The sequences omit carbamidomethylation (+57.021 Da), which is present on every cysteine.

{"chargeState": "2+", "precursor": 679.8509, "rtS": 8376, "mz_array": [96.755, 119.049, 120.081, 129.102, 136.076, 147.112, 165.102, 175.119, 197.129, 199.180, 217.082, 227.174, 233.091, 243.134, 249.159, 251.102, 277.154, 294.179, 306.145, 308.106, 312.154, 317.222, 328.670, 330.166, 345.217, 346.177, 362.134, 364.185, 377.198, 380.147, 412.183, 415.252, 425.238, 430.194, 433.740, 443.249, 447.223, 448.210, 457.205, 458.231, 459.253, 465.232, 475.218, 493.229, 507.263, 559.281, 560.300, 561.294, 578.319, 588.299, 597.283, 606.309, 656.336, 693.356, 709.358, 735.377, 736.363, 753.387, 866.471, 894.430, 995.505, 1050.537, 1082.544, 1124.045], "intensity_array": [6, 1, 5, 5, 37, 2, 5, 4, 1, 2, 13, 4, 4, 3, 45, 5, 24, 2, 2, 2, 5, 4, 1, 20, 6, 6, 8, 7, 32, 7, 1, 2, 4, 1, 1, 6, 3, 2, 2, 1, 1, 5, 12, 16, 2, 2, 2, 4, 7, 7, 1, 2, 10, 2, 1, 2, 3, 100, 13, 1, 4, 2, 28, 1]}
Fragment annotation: 753.39 is y7, 249.16 is a2, 136.08 is imm(Y), 377.20 is y7++, 1082.54 is y10, 277.15 is b2, 330.17 is internal SEL, 493.23 is b4, 866.47 is y8, 217.08 is internal SE, 475.22 is b4-H2O, 656.34 is y6, 362.13 is internal YSE-H2O, 578.32 is a5, 364.19 is b3, 588.30 is b5-H2O, 380.15 is internal YSE, 346.18 is b3-H2O, 465.23 is a4, 251.10 is internal YS, 312.15 is internal SEL-H2O, 233.09 is internal YS-H2O, 175.12 is y1, 995.51 is y9, 736.36 is y7-NH3, 243.13 is internal EL, 606.31 is b5, 559.28 is y5, 735.38 is y7-H2O, 328.67 is y6++, 433.74 is y8++, 458.23 is y4
Best match: LYSELPPTGPER (0.99)
Error: -0.4 ppm
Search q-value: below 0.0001
Source protein: long-chain-fatty-acid--CoA ligase (TRIADDRAFT_49993, B3RRR3)
Neutral mass: 1357.687 Da
Order taken from the database: L1-Y2, G9-E11

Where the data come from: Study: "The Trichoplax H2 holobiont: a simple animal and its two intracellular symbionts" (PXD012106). Sample: Trichoplax sp. H2. Digest: trypsin. Note that the data were acquired on Q Exactive with HCD fragmentation.